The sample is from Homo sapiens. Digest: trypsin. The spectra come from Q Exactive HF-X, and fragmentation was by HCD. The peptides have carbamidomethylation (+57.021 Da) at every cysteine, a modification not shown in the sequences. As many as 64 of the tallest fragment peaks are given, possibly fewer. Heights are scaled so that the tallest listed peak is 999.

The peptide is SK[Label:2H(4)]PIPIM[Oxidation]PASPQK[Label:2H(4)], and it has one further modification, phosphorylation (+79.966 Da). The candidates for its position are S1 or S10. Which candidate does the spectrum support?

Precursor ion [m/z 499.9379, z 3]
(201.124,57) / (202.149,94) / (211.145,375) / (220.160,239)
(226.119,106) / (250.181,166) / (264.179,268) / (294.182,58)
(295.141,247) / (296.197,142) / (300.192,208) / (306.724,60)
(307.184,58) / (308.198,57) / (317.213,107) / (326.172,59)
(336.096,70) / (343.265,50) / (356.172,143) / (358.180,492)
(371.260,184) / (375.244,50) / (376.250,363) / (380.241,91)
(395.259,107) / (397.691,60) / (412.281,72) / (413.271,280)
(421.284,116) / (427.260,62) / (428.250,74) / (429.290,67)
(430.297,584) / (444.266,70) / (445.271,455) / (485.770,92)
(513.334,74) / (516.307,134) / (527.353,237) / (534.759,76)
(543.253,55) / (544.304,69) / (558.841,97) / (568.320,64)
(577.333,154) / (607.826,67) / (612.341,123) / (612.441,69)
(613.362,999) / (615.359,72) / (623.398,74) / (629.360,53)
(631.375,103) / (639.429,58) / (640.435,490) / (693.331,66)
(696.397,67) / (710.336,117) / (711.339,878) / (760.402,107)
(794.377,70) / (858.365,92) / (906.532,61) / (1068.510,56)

Fits S10, not S1: b4 at 430.297, b6 at 640.435 and y6 at 711.339. The modification is located at S10, i.e. SK[Label:2H(4)]PIPIM[Oxidation]PAS[Phospho]PQK[Label:2H(4)].

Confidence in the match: confident, 99%
Peak assignments: 202.149 b2-18, 211.145 internal PI, 220.160 b2, 226.119 internal PQ, 264.179 b5^2, 307.184 y6-98^2, 308.198 internal PIP, 317.213 b3, 336.096 internal PAS[Phospho], 343.265 internal K[Label:2H(4)]PI, 356.172 y6^2, 358.180 internal PIM[Oxidation], 376.250 y3, 413.271 b4-17, 421.284 internal PIPI, 430.297 b4, 445.271 y4-98, 485.770 y9-98^2, 516.307 y5-98, 527.353 b5, 534.759 y9^2, 543.253 y4, 568.320 internal PIPIM[Oxidation], 612.441 a6, 613.362 y6-98, 640.435 b6, 693.331 y6-18, 711.339 y6, 760.402 y7-98, 794.377 y7-64, 1068.510 y9